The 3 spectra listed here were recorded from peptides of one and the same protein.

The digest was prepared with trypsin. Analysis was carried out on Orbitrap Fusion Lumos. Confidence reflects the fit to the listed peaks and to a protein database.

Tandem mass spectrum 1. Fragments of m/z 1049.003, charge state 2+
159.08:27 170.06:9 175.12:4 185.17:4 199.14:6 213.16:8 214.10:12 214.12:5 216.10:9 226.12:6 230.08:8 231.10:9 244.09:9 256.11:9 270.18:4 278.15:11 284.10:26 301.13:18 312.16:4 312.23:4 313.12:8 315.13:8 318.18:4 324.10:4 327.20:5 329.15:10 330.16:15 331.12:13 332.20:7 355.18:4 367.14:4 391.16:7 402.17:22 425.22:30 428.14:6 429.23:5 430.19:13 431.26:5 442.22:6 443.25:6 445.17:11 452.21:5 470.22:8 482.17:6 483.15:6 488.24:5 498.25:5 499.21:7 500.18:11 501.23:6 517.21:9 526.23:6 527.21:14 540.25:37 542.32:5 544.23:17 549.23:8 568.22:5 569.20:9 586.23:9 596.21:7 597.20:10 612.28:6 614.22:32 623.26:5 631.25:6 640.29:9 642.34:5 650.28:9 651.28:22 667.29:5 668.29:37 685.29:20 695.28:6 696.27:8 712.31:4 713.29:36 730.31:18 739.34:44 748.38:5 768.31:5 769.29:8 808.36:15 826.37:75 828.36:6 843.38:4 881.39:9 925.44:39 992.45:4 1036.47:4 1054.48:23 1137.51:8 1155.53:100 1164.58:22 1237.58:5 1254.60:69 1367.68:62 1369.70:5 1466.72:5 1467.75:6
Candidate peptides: {"WNTDNVLVTEVSAQDFMK": "almost certain, 99%"}
Peak identities: 185.17 [internal VL-CO] | 213.16 [internal VL] | 214.12 [internal NV] | 216.10 [internal NT] | 230.08 [internal DN] | 231.10 [internal TE] | 244.09 [internal QD] | 278.15 [y2] | 284.10 [b2-NH3] | 301.13 [b2] | 312.16 [internal VTE-H2O] | 312.23 [internal VLV] | 313.12 [internal NTD-H2O] | 315.13 [internal AQD] | 327.20 [internal NVL] | 329.15 [internal DNV] | 330.16 [internal VTE] | 331.12 [internal NTD] | 391.16 [internal QDF] | 425.22 [y3] | 429.23 [internal VTEV] | 430.19 [internal TDNV] | 442.22 [internal DNVL] | 443.25 [internal LVTE] | 445.17 [internal NTDN] | 500.18 [b4-NH3] | 517.21 [b4] | 540.25 [y4] | 614.22 [b5-NH3] | 631.25 [b5] | 651.28 [y5-NH3] | 668.29 [y5] | 712.31 [b6-H2O] | 713.29 [b6-NH3] | 730.31 [b6] | 739.34 [y6] | 808.36 [y7-H2O] | 826.37 [y7] | 925.44 [y8] | 1036.47 [y9-H2O] | 1054.48 [y9] | 1137.51 [y10-H2O] | 1155.53 [y10] | 1237.58 [y11-NH3] | 1254.60 [y11] | 1367.68 [y12]

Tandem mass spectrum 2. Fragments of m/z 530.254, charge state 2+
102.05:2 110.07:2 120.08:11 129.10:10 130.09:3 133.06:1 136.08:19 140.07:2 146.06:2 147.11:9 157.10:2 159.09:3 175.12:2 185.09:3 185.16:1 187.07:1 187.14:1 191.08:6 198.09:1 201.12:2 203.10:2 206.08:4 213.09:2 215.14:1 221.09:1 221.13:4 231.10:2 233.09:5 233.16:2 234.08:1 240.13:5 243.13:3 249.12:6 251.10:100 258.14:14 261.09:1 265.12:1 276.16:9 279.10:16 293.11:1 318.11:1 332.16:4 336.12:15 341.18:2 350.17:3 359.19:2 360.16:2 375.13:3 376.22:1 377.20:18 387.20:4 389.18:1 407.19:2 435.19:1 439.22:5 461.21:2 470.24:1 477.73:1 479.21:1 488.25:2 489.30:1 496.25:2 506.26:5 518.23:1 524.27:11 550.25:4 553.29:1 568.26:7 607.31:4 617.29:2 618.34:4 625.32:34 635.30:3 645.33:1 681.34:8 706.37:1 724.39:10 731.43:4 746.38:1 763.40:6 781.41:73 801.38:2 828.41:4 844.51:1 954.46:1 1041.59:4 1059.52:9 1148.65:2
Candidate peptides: {"DYGVTFTEK": "almost certain, 99%"}
Peak identities: 120.08 [imm F] | 129.10 [y1-H2O] | 130.09 [y1-NH3] | 136.08 [imm Y] | 147.11 [y1] | 157.10 [internal GV] | 201.12 [internal VT] | 203.10 [internal TE-CO] | 213.09 [internal TE-H2O] | 221.09 [internal YG] | 221.13 [internal TF-CO] | 231.10 [internal TE] | 249.12 [internal TF] | 251.10 [a2] | 258.14 [y2-H2O] | 261.09 [b2-H2O] | 276.16 [y2] | 279.10 [b2] | 318.11 [b3-H2O] | 332.16 [internal TFT-H2O] | 336.12 [b3] | 350.17 [internal TFT] | 359.19 [y3-H2O] | 377.20 [y3] | 407.19 [a4] | 435.19 [b4] | 479.21 [internal TFTE] | 506.26 [y4-H2O] | 518.23 [b5-H2O] | 524.27 [y4] | 607.31 [y5-H2O] | 625.32 [y5] | 706.37 [y6-H2O] | 724.39 [y6] | 763.40 [y7-H2O] | 781.41 [y7]

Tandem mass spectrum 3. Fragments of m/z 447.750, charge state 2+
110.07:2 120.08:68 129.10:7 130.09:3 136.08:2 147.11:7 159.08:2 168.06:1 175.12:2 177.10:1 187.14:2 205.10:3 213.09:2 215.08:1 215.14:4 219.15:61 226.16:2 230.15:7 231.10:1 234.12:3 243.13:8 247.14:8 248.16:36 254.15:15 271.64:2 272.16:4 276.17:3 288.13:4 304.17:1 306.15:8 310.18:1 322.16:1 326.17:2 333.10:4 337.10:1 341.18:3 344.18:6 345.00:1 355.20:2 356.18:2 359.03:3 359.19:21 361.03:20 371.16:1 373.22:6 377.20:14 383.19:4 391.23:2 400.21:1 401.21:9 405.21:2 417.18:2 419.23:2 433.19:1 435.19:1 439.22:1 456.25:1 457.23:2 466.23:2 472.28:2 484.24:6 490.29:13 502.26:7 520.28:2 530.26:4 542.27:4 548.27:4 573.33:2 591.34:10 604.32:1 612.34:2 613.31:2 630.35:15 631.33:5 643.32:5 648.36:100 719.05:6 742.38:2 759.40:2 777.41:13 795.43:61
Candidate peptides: {"VFGTLETK": "almost certain, 99%"}
Peak identities: 120.08 [imm F] | 129.10 [y1-H2O] | 130.09 [y1-NH3] | 147.11 [y1] | 159.08 [internal GT] | 177.10 [internal FG-CO] | 187.14 [internal TL-CO] | 205.10 [internal FG] | 213.09 [internal ET-H2O] | 215.14 [internal TL] | 219.15 [a2] | 230.15 [y2-H2O] | 231.10 [internal ET] | 243.13 [internal LE] | 247.14 [b2] | 248.16 [y2] | 254.15 [internal GTL-H2O] | 272.16 [internal GTL] | 288.13 [internal FGT-H2O] | 304.17 [b3] | 306.15 [internal FGT] | 326.17 [internal TLE-H2O] | 344.18 [internal TLE] | 359.19 [y3-H2O] | 377.20 [y3] | 405.21 [b4] | 419.23 [internal FGTL] | 472.28 [y4-H2O] | 490.29 [y4] | 573.33 [y5-H2O] | 591.34 [y5] | 630.35 [y6-H2O] | 631.33 [y6-NH3] | 648.36 [y6] | 777.41 [y7-H2O] | 795.43 [y7]

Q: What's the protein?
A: Uncharacterized protein (g.21870, A0A1B6G7T5, Cuerna arida).

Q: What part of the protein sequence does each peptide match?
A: VFGTLETK (53-60), DYGVTFTEK (65-73), WNTDNVLVTEVSAQDFMK (74-91).

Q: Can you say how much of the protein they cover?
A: They cover 35 of 281 residues (12%).